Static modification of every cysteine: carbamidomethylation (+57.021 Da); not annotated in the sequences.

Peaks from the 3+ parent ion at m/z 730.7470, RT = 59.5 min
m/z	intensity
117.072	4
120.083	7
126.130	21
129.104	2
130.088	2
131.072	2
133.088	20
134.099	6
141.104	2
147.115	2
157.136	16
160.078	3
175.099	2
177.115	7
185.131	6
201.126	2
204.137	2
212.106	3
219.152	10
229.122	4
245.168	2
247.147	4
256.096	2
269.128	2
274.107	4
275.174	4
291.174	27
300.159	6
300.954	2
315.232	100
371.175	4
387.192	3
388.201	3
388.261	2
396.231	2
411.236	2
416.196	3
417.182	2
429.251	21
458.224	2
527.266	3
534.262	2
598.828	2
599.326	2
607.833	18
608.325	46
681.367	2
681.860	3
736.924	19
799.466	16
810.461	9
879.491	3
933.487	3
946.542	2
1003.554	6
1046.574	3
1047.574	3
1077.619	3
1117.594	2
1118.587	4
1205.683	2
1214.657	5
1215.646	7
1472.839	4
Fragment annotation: [(147.12, "y1"), (204.14, "y2"), (275.17, "y3"), (388.26, "y4"), (1077.62, "y11"), (1205.68, "y12"), (1472.84, "y15"), (736.92, "y15(2+)"), (810.46, "y16(2+)"), (1003.55, "y20(2+)"), (185.13, "b2"), (300.16, "b3"), (387.19, "b4"), (129.10, "y1-H2O"), (130.09, "y1-NH3"), (946.54, "y9-NH3"), (157.14, "a2"), (212.11, "internal-GGP"), (256.10, "internal-N[Deamidated]SA-H2O"), (274.11, "internal-N[Deamidated]SA"), (396.23, "internal-PGIQ"), (120.08, "immonium F")]
Peptide: ALN[Deamidated]SAIFPGIQGGPLEHVIAGK, confident
PTMs: deamidation on N3 | Chemical formula: C100H160N26O29 | Calculated monoisotopic mass: 2189.1845 Da | Matched intensity: 22% | Bond coverage: 11 of 21 | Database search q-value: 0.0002

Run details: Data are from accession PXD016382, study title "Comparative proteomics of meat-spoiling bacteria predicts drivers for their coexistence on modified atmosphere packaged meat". Sample conditions: material: bacterial cells; medium: meat simulation medium; time: exponential growth phase. The sample was digested using trypsin. MS/MS on Q Exactive HF-X, fragmentation by HCD.